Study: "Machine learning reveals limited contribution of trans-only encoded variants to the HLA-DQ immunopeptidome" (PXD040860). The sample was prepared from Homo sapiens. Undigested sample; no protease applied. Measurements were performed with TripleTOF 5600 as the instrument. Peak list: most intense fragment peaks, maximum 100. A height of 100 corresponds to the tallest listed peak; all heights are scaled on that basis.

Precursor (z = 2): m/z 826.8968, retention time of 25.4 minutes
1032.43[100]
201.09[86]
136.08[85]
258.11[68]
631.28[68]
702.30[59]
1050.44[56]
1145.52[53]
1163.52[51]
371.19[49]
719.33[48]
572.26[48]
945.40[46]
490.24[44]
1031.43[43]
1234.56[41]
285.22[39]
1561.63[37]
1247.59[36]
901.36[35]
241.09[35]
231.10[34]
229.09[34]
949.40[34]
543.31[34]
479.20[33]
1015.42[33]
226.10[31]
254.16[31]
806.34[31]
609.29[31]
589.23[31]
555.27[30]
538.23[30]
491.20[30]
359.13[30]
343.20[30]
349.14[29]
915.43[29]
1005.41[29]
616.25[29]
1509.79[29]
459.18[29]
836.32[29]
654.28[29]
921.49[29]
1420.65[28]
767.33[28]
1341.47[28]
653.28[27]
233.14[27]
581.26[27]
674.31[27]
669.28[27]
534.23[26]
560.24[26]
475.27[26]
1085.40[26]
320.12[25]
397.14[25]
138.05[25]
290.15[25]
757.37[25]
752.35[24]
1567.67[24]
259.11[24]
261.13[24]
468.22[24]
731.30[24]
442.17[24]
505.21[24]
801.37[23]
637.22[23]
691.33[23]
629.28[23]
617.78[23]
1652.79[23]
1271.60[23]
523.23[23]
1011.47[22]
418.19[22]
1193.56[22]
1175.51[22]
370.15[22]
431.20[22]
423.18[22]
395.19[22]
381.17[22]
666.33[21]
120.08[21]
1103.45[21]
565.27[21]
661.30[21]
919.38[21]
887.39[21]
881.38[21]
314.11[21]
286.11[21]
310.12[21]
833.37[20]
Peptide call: LTENNFDDTIAEGIT, 99%
Modifications: none | Chemical formula: C70H109N17O29 | Theoretical neutral mass: 1651.7577 Da | Mass error: +12.9 ppm | Backbone bonds with an ion: 7 of 14
Peak labels: 490.24 [y5], 572.26 [b5], 702.30 [b6-NH3], 719.33 [b6], 801.37 [y8-H2O], 949.40 [b8], 1032.43 [b9-H2O], 1050.44 [b9], 1145.52 [b10-H2O], 1163.52 [b10], 1234.56 [b11], 1420.65 [b13], 1652.79 [precursor]